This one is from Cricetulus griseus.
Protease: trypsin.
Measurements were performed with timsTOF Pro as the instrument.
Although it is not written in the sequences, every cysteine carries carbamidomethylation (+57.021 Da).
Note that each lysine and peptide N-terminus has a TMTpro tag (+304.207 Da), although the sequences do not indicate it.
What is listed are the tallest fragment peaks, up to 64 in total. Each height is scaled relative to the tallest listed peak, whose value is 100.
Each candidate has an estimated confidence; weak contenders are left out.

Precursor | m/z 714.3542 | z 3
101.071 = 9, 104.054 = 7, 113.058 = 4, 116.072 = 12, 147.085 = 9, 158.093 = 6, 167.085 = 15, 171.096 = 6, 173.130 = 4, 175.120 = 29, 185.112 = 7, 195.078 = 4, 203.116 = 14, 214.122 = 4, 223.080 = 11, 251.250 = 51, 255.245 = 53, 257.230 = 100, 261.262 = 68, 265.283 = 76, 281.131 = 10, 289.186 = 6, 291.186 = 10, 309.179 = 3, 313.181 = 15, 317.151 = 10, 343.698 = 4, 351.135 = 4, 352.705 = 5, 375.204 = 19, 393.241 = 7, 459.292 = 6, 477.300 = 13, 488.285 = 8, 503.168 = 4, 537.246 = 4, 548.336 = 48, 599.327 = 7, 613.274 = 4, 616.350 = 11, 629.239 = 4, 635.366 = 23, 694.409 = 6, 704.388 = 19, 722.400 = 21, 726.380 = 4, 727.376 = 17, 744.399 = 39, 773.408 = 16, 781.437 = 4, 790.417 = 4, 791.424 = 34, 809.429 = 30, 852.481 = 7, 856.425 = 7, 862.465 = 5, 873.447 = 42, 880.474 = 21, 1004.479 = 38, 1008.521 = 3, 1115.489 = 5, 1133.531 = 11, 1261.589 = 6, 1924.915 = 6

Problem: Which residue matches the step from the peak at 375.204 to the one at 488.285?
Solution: A difference of 113.081 is observed; it matches leucine or isoleucine (L/I), residue mass 113.084.

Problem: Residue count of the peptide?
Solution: 17 residues.

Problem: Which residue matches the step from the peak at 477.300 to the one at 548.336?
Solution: Spacing 71.036 -> alanine (A), residue mass 71.037.

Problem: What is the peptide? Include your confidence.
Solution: ATASSSAQEMEQQLAER
Reliability: very strong

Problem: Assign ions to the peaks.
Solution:
imm Q: 101.071
imm M: 104.054
y(1)-NH3: 158.093
y(1): 175.120
y(3): 375.204
b(2)-H2O: 459.292
b(2): 477.300
y(4): 488.285
b(3): 548.336
y(5): 616.350
b(4): 635.366
a(5): 694.409
b(5)-H2O: 704.388
b(5): 722.400
y(6)-H2O: 726.380
y(6)-NH3: 727.376
y(6): 744.399
a(6): 781.437
b(6)-H2O: 791.424
b(6): 809.429
a(7): 852.481
y(7)-NH3: 856.425
b(7)-H2O: 862.465
y(7): 873.447
b(7): 880.474
y(8): 1004.479
b(8): 1008.521
y(9): 1133.531
y(10): 1261.589

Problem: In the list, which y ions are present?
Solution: y1, y3, y4, y5, y6, y7, y8, y9 and y10.

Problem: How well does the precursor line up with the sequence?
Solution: The calculated m/z equals 714.3536; accordingly, the error equals +0.8 ppm.

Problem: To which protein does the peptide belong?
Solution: COP9 signalosome complex subunit 7b isoform X1 (Cops7b, A0A9J7F7T2), residues 237 to 253.